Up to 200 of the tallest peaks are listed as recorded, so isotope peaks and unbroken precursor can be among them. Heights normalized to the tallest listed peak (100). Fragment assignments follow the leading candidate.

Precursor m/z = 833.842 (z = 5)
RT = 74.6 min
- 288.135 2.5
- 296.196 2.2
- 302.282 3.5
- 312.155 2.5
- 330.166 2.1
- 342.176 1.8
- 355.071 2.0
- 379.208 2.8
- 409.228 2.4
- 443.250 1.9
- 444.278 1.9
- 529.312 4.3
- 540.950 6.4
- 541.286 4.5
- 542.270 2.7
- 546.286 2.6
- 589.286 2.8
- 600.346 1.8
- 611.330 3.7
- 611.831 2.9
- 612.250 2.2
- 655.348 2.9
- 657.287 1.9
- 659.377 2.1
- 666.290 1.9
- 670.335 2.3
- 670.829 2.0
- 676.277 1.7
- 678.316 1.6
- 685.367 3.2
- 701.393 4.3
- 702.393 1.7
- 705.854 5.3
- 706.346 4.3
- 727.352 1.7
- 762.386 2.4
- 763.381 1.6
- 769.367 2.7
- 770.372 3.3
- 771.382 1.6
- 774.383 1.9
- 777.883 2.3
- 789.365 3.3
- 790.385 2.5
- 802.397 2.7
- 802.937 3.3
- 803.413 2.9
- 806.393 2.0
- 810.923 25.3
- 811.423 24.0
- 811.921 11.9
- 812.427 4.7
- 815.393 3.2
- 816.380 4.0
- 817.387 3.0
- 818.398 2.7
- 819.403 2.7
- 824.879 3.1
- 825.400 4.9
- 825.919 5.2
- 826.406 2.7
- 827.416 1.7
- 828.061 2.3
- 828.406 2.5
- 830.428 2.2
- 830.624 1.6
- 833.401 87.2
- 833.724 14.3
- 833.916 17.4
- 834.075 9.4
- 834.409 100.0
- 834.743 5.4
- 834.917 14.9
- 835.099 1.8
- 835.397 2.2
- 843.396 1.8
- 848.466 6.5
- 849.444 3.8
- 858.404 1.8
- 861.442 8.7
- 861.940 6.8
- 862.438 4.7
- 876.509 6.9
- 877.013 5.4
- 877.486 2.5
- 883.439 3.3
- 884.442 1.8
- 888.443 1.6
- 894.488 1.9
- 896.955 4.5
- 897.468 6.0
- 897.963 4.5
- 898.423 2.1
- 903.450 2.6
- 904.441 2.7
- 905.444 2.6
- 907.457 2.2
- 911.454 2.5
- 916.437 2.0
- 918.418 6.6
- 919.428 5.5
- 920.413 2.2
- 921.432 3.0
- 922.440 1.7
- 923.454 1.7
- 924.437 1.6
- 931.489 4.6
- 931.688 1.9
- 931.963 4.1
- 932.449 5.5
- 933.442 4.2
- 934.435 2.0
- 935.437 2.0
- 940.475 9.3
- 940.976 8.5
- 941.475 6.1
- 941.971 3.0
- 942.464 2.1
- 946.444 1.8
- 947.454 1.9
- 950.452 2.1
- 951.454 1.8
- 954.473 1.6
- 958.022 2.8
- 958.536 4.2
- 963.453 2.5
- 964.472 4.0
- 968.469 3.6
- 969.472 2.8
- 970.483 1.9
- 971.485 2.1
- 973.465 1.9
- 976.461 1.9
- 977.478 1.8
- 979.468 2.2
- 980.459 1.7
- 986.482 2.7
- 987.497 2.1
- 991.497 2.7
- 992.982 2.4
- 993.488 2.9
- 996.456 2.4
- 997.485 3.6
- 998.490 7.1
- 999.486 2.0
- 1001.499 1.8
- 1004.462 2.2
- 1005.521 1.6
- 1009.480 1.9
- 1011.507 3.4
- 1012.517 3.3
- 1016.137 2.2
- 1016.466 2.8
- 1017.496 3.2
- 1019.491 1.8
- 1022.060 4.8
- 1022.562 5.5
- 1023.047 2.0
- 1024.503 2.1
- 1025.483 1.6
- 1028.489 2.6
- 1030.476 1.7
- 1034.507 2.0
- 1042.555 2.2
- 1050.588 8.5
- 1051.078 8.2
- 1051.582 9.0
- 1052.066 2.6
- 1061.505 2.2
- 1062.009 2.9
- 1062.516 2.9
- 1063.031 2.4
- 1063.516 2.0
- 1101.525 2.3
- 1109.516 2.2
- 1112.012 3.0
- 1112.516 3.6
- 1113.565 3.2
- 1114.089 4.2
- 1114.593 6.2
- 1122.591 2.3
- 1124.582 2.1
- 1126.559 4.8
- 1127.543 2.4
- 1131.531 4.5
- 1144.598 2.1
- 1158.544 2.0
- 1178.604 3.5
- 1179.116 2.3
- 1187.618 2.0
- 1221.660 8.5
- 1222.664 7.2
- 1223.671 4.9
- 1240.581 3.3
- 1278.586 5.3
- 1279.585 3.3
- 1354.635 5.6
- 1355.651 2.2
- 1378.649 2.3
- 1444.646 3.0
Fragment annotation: 312.155 is b3-H2O, 330.166 is b3, 409.228 is y3, 443.250 is b4, 540.950 is y15(3+), 541.286 is y15(3+)+i, 546.286 is y4, 659.377 is y5, 670.335 is y12(2+), 685.367 is b6, 705.854 is y13(2+), 762.386 is y14(2+), 774.383 is y6, 802.397 is y15-NH3(2+), 810.923 is y15(2+), 811.423 is y15(2+)+i, 811.921 is y15(2+)+2i, 812.427 is y15(2+)+3i, 830.428 is precursor-NH3(5+), 830.624 is precursor-NH3(5+)+i, 861.442 is y16(2+), 861.940 is y16(2+)+i, 862.438 is y16(2+)+2i, 876.509 is b16(2+), 877.013 is b16(2+)+i, 888.443 is y17-NH3(2+), 896.955 is y17(2+), 911.454 is y7, 931.489 is y18-H2O(2+), 931.963 is y18-NH3(2+), 940.475 is y18(2+), 940.976 is y18(2+)+i, 941.475 is y18(2+)+2i, 941.971 is y18(2+)+3i, 950.452 is y8-H2O, 951.454 is y8-H2O+i, 958.022 is b17(2+), 968.469 is y8, 969.472 is y8+i, 970.483 is y8+2i, 971.485 is y8+3i, 1022.060 is b18(2+), 1022.562 is b18(2+)+i, 1024.503 is y19-H2O(2+), 1028.489 is y29(3+), 1050.588 is b19(2+), 1178.604 is b21-NH3(2+)
Potential peptides:
1) DTLLLELKRTPPAGVFYQGWSATPIANGSLGHDIHHPR: very likely
Modifications: none
Calculated mass: 4164.1657 Da
Share of listed intensity explained: 26%
Backbone bonds with an ion: 21 of 37
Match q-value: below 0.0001

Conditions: Enzyme: trypsin. The spectra come from Q Exactive HF-X, and fragmentation was by HCD.